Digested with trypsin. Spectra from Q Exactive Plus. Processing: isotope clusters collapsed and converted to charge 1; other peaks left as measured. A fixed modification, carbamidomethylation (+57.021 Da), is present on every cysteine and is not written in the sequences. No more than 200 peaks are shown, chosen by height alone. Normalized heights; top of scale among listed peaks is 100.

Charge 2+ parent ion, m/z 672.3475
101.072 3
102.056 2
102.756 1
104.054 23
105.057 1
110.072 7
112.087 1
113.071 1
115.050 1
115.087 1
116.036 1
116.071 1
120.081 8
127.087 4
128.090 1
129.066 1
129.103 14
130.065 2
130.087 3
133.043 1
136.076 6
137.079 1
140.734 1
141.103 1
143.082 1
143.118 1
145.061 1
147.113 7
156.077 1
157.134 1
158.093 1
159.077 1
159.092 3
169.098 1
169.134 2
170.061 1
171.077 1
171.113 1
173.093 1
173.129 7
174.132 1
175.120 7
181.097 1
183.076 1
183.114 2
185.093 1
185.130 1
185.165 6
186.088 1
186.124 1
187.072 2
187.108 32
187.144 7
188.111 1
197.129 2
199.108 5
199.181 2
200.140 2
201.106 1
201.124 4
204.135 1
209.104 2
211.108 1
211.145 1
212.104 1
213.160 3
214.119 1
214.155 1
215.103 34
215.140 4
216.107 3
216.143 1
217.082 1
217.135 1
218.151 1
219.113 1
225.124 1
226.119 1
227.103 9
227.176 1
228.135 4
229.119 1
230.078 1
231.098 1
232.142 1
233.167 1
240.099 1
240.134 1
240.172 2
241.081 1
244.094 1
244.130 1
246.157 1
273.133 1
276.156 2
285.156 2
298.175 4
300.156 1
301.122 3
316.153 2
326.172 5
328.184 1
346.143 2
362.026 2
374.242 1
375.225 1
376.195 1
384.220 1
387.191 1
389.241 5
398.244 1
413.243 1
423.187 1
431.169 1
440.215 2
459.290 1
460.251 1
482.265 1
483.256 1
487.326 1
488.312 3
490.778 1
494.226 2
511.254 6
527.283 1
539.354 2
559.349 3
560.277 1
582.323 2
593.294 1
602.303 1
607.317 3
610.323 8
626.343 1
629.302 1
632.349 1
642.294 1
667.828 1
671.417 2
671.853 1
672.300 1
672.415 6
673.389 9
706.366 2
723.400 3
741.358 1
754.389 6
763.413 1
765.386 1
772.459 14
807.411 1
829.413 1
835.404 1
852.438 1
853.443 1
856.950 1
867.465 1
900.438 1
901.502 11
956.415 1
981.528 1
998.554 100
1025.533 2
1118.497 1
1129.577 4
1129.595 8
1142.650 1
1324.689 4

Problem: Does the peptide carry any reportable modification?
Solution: No modifications to list.

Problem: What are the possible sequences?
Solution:
1. DVMPEVNAVLEK [0.99]

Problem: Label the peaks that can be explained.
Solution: 998.554 -> y9+; 215.103 -> b2+; 187.108 -> a2+; 104.054 -> imm M; 772.459 -> y7+; 129.103 -> y1-H2O+; 901.502 -> y8+; 227.103 -> int(PE); 610.323 -> int(PEVNAV); 1129.595 -> y10+; 147.113 -> y1+; 511.254 -> int(PEVNA); 185.165 -> int(VL-CO); 326.172 -> int(PEV); 389.241 -> y3+; 199.108 -> int(PE-CO); 201.124 -> int(EV-CO); 488.312 -> y4+; 130.087 -> y1-NH3+; 213.160 -> int(VL); 216.107 -> b2+ 13C; 559.349 -> y5+; 285.156 -> int(VNA); 102.056 -> imm E; 276.156 -> y2+; 440.215 -> int(PEVN); 346.143 -> b3+; 186.088 -> int(NA); 188.111 -> a2+ 13C; 158.093 -> int(NA-CO); 490.778 -> y9-H2O++; 171.113 -> int(AV); 229.119 -> int(EV); 398.244 -> int(NAVL); 105.057 -> imm M 13C; 143.118 -> int(AV-CO); 981.528 -> y9-NH3+; 211.108 -> int(EV-H2O); 413.243 -> int(AVLE); 186.124 -> int(VN-CO); 214.119 -> int(VN)

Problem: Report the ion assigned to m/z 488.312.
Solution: m/z 488.312 is due to y4+, that is, the last 4 residues (VLEK), charge 1+.

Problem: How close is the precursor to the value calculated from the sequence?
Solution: Calculated m/z: 672.3474; error: +0.1 ppm.

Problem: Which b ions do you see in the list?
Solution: b2 and b3.

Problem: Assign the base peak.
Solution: Identity of m/z 998.554: y9+ - the last 9 residues (PEVNAVLEK), charge 1+.